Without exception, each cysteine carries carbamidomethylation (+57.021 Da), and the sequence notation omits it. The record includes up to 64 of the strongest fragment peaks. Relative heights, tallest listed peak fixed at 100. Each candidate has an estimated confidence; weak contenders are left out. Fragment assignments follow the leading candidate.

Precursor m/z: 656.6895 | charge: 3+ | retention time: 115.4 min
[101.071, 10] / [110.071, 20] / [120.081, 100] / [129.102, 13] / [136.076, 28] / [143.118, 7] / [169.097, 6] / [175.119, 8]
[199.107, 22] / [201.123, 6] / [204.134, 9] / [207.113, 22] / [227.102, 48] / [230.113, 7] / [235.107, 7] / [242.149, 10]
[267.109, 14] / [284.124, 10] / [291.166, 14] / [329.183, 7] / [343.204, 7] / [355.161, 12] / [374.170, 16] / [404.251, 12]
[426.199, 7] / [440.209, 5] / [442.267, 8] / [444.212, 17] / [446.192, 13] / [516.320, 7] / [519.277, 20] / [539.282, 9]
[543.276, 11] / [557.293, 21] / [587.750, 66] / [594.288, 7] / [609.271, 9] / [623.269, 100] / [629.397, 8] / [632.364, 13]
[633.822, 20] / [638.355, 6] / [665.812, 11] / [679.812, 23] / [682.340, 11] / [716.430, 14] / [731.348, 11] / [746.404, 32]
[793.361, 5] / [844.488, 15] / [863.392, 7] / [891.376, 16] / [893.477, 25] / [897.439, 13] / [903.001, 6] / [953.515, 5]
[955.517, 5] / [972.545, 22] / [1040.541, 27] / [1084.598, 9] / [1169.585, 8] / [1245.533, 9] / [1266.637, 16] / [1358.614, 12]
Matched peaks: 175.12 is y1+, 629.40 is y5+, 716.43 is y6+, 844.49 is y7+, 972.55 is y8+, 242.15 is b3+, 897.44 is b10+, 955.52 is y8-NH3+, 101.07 is a2+
First choice: AGIAANVDNAVQQSLEVIR (confidence 0.90)
Mods: none; Bonds covered: 7 of 18; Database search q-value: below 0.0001; Order taken from the database: A1-I3, A4-A10, L15-I18
Looks chimeric with: HEVEVHCPADAIPEFFNIDLSGK (4+, m/z 656.82): 204.13 is y2+, 267.11 is b2+, 291.17 is y3+, 404.25 is y4+, 519.28 is y5+, 594.29 is b5+, 632.36 is y6+, 731.35 is b6+, 746.40 is y7+, 891.38 is b7+, 893.48 is y8+, 1040.54 is y9+, 1169.59 is y10+, 1245.53 is b11+, 1266.64 is y11+, 1358.61 is b12+

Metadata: Digested with trypsin. Instrument: Orbitrap Exploris 480 (fragmentation by HCD).